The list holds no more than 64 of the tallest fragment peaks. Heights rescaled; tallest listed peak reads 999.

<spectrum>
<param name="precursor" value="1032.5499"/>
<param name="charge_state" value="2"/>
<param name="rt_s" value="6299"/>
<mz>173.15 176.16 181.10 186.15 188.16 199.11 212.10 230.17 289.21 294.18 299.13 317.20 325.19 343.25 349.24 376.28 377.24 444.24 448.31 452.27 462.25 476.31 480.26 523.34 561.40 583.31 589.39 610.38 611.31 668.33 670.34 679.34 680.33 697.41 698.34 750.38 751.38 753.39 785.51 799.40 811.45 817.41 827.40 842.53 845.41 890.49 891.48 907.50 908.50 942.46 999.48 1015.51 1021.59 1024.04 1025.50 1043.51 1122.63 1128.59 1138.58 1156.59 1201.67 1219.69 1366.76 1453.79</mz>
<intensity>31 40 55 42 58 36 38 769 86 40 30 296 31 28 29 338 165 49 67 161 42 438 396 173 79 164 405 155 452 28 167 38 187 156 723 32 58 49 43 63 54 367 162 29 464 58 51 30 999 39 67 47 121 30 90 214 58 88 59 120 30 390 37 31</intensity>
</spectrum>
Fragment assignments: [(376.28, "y1"), (523.34, "y2"), (610.38, "y3"), (697.41, "y4"), (811.45, "y5"), (908.50, "y6"), (1021.59, "y7"), (1122.63, "y8"), (1219.69, "y9"), (1366.76, "y10"), (1453.79, "y11"), (317.20, "b1"), (480.26, "b2"), (611.31, "b3"), (698.34, "b4"), (845.41, "b5"), (942.46, "b6"), (1043.51, "b7"), (1156.59, "b8"), (890.49, "y6-H2O"), (891.48, "y6-NH3"), (1201.67, "y9-H2O"), (462.25, "b2-H2O"), (680.33, "b4-H2O"), (827.40, "b5-H2O"), (1025.50, "b7-H2O"), (1138.58, "b8-H2O"), (289.21, "a1"), (452.27, "a2"), (583.31, "a3"), (670.34, "a4"), (817.41, "a5"), (1015.51, "a7"), (1128.59, "a8"), (181.10, "int(PT-H2O)"), (199.11, "int(PT)"), (212.10, "int(PN)"), (299.13, "int(PNS)"), (325.19, "int(LPN)"), (230.17, "intact tag")]
Possible peptides: {"(tmt)-SYMSFPTLPNSSFK(tmt)": "confident, 99%"}
Modifications: a TMT 6/10/11-plex tag on the N-terminus and a TMT 6/10/11-plex tag on K14; Chemical formula: C90[13C]8H148N18[15N]2O26S; Calculated monoisotopic mass: 2063.0803 Da; Error: +2.4 ppm; Matched intensity: 80%; Bonds covered: 13 of 13; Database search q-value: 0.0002; Measured neutral mass: 2063.085 Da; Order not fixed by the main ion series: none

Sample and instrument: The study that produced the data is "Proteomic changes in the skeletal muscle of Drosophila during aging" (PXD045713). The sample is from Drosophila melanogaster. The study asks how the skeletal muscle proteome of Drosophila changes with age, as part of work on the ubiquitin-conjugating enzyme UBE2D/eff in proteostasis. Thoraces from young (1-week) and old (8-week) male w1118 flies (5 biological replicates each) were TMT-labelled, pooled and fractionated, so every run holds all samples. Recorded for this sample: run type: fraction series; strain: w1118; material: thorax (skeletal muscle), male; mixed conditions: age 1 week and 8 weeks; fraction: 12. Digestion enzyme: trypsin. How were the spectra acquired? On Orbitrap Fusion, using HCD.